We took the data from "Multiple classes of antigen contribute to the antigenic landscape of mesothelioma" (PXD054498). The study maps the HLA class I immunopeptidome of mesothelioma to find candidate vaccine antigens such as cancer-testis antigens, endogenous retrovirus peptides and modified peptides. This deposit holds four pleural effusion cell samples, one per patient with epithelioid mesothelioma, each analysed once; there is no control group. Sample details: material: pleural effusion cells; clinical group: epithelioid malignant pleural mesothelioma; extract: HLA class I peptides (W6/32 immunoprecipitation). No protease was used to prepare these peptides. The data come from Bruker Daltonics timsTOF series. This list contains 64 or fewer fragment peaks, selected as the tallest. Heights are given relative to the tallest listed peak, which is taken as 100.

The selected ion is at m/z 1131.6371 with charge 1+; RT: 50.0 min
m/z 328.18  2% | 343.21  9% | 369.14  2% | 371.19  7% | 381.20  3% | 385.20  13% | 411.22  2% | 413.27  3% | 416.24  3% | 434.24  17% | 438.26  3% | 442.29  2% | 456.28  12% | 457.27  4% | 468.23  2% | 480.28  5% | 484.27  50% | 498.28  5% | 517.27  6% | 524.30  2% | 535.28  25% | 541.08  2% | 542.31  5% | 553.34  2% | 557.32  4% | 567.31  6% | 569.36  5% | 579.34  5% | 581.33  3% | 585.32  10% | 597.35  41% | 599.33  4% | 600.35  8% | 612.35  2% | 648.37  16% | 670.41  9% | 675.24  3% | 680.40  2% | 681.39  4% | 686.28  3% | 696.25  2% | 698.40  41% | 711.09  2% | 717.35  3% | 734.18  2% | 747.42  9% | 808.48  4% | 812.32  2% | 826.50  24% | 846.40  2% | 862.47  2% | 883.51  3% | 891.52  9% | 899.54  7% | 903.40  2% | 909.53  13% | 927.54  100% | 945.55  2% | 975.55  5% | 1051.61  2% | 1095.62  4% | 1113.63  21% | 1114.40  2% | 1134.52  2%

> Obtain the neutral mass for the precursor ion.
1130.630 Da, the result of (m/z minus 1.00728) times 1.

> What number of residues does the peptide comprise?
The peptide is 10 residues long.

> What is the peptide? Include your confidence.
GVIDVITKTW
Confidence: very strong

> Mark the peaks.
434.24 → y(3)
535.28 → y(4)
648.37 → y(5)
747.42 → y(6)
862.47 → y(7)
975.55 → y(8)
385.20 → b(4)
484.27 → b(5)
597.35 → b(6)
698.40 → b(7)
826.50 → b(8)
927.54 → b(9)
517.27 → y(4)-18
579.34 → b(6)-18
680.40 → b(7)-18
808.48 → b(8)-18
909.53 → b(9)-18
456.28 → a(5)
569.36 → a(6)
670.41 → a(7)
899.54 → a(9)
1113.63 → parent-18
328.18 → internal VID

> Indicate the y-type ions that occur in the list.
y3, y4, y5, y6, y7 and y8.

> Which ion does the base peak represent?
The peak at m/z 927.54 is b(9): the first 9 residues (GVIDVITKT), charge 1+.